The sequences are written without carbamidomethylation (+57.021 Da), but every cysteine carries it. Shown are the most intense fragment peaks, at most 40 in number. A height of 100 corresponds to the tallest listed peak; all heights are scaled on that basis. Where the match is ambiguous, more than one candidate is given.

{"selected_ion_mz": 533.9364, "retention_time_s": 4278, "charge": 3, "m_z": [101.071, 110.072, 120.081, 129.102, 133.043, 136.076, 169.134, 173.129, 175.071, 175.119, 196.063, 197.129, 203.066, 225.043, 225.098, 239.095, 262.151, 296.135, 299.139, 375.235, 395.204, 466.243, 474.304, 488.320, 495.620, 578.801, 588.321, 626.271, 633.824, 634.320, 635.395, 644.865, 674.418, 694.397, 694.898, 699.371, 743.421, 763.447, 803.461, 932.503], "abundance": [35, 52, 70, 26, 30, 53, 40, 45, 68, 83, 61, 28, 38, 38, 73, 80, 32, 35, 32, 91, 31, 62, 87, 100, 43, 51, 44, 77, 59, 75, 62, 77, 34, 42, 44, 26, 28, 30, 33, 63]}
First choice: DSIQSHEESLSVLR [99%]
Formula: C66H110N20O26
Monoisotopic mass: 1598.7900 Da
Matched intensity: 34%
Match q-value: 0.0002
Organism: Mus musculus
Observed mass: 1598.787 Da
Order not fixed by the main ion series: D1-S2, I3-Q4, S5-H6, S9-L10, S11-L13
Assignments:
- 474.304: y4
- 175.119: y1
- 634.320: y11-17^2+
- 175.071: a2
- 932.503: y8
- 633.824: y11-18^2+
- 110.072: imm(H)
- 578.801: y10^2+
- 203.066: b2
- 101.071: imm(Q)
- 674.418: y6
- 803.461: y7
- 699.371: y12^2+
Probable co-eluting peptide: SHAVACVNQFIISR, 3+, precursor 534.61. Ions: b2 225.098, y2 262.151, b3 296.135, y3 375.235, b4 395.204, b5 466.243, y4 488.320, b6 626.271, y6 763.447

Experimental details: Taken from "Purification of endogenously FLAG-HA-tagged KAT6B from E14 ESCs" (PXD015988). The specimen is from Mus musculus. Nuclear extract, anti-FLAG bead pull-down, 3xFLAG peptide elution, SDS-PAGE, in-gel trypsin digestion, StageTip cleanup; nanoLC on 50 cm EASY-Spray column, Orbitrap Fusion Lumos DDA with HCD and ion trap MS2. Experimental condition: strain: E14 embryonic stem cells; material: nuclear extract; genotype: endogenous N-terminal FLAG-HA-tagged Kat6b; treatment: FLAG affinity purification, bait KAT6B; extract: anti-FLAG pull-down eluate, in-gel trypsin digest. Digestion: trypsin. The fragmentation method was HCD, and the measurements were made on Orbitrap Fusion Lumos.